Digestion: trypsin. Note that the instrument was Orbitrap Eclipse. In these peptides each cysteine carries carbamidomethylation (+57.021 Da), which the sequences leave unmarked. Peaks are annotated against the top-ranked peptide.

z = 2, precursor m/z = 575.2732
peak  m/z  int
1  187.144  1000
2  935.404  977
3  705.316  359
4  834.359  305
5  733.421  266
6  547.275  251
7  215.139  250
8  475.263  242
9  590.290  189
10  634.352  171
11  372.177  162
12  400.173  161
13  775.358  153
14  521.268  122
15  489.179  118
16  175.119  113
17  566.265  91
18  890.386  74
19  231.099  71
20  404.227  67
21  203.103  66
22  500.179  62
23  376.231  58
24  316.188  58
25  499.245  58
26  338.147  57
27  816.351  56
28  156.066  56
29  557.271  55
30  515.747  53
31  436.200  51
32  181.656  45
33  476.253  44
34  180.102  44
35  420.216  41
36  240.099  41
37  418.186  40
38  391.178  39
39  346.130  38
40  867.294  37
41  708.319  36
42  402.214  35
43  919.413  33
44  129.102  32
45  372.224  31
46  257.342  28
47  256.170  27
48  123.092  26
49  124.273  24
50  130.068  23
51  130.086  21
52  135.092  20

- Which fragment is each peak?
  175.119 [y(1) +R]; 404.227 [y(4) +SAA]; 475.263 [y(5) +A]; 590.290 [y(6) +D]; 705.316 [y(7) +D]; 834.359 [y(8) +E]; 935.404 [y(9) +T]; 215.139 [b(2) +TL]; 316.188 [b(3) +T]; 816.351 [y(8)-H2O]; 515.747 [y(10)-H2O^2+]; 187.144 [a(2)]; 566.265 [precursor-H2O^2+]; 203.103 [int(TE-CO)]; 231.099 [int(TE)]

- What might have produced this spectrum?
  TLTEDDASAAR
Estimated confidence: 99%

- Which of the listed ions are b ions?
  b2 and b3.

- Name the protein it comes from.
  Phenylalanine--tRNA ligase beta subunit (pheT, P9WFU1), residues 804 to 814.